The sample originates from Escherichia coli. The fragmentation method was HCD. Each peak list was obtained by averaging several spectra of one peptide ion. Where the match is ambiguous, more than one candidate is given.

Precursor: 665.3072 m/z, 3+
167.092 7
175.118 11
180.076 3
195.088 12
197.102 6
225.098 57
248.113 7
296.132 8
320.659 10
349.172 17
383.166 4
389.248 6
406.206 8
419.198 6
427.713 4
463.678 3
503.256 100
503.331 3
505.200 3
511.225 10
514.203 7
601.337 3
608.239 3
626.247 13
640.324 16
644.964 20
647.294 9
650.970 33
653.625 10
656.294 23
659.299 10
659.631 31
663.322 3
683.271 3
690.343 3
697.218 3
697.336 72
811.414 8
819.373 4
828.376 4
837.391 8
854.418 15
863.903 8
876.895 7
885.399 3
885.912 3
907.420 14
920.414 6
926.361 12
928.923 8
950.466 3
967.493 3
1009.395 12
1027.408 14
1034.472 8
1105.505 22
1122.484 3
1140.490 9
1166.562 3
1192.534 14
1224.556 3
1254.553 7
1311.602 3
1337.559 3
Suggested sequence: HSASQDGQDTIR(+0.98)GHPGSSR
Certainty: 0.99
Monoisotopic mass: 1992.8998 Da
Ion assignments:
167.092 7 ?
175.118 11 y1
180.076 3 ?
195.088 12 y4-NH3(2+)
197.102 6 a2
225.098 57 b2
248.113 7 ?
296.132 8 b3
320.659 10 y6(2+)
349.172 17 y3
383.166 4 b4
389.248 6 ?
406.206 8 y4
419.198 6 y8-NH3(2+)
427.713 4 y8(2+)
463.678 3 b9(2+)
503.256 100 y5
503.331 3 ?
505.200 3 b10-H2O(2+)
511.225 10 b5
514.203 7 b10(2+)
601.337 3 ?
608.239 3 b6-H2O
626.247 13 b6
640.324 16 y6
644.964 20 ?
647.294 9 ?
650.970 33 ?
653.625 10 ?
656.294 23 ?
659.299 10 parent-H2O(3+)
659.631 31 parent-NH3(3+)
663.322 3 ?
683.271 3 b7
690.343 3 ?
697.218 3 ?
697.336 72 y7
811.414 8 ?
819.373 4 ?
828.376 4 ?
837.391 8 y8-NH3
854.418 15 y8
863.903 8 ?
876.895 7 y17-NH3(2+)
885.399 3 y17(2+)
885.912 3 y17(2+) M+1
907.420 14 ?
920.414 6 y18-NH3(2+)
926.361 12 b9
928.923 8 y18(2+)
950.466 3 y9-NH3
967.493 3 y9
1009.395 12 b10-H2O
1027.408 14 b10
1034.472 8 ?
1105.505 22 ?
1122.484 3 b11-H2O
1140.490 9 b11
1166.562 3 y11-NH3
1192.534 14 ?
1224.556 3 ?
1254.553 7 ?
1311.602 3 y12
1337.559 3 b13-NH3